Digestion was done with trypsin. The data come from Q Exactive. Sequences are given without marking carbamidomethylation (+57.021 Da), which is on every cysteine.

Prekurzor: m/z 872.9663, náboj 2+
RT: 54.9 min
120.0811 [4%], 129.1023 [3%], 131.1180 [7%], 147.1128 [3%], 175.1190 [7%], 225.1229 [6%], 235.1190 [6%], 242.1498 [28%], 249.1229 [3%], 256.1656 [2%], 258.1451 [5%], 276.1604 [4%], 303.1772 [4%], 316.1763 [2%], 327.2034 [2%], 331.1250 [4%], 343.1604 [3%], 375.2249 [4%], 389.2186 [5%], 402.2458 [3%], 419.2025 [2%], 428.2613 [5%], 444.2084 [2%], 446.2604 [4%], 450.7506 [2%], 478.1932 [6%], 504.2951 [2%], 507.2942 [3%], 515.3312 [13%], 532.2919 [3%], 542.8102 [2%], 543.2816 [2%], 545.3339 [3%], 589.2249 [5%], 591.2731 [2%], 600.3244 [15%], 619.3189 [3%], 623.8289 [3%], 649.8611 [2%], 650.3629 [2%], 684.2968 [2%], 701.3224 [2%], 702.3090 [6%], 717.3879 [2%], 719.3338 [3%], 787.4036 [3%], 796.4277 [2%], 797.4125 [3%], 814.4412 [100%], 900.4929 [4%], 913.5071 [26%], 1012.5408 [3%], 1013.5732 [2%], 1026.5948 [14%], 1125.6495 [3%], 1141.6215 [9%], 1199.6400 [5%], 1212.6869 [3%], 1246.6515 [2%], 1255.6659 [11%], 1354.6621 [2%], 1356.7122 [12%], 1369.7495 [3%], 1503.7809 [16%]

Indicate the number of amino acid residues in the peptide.
Its length is 16 residues.

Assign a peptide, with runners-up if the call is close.
IQFTNDLVPSDIVGAR
Estimated probability: 99%

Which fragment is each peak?
| m/z | ion |
|---|---|
| 120.0811 | immonium F |
| 175.1190 | y1 |
| 225.1229 | b2-NH3 |
| 242.1498 | b2 |
| 249.1229 | internal FT |
| 303.1772 | y3 |
| 331.1250 | internal TND |
| 343.1604 | internal NDL |
| 389.2186 | b3 |
| 402.2458 | y4 |
| 444.2084 | internal TNDL |
| 478.1932 | internal FTND |
| 515.3312 | y5 |
| 701.3224 | b6-H2O |
| 702.3090 | b6-NH3 |
| 717.3879 | y7 |
| 719.3338 | b6 |
| 796.4277 | y8-H2O |
| 797.4125 | y8-NH3 |
| 814.4412 | y8 |
| 913.5071 | y9 |
| 1026.5948 | y10 |
| 1141.6215 | y11 |
| 1255.6659 | y12 |
| 1356.7122 | y13 |
| 1503.7809 | y14 |

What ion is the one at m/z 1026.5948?
m/z 1026.5948, ion y10, the last 10 residues (LVPSDIVGAR), charge 1+.

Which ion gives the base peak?
At m/z 814.4412 the ion is y8, which denotes the last 8 residues (PSDIVGAR), charge 1+.

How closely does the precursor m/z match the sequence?
Calc. m/z 872.9651, error +1.4 ppm.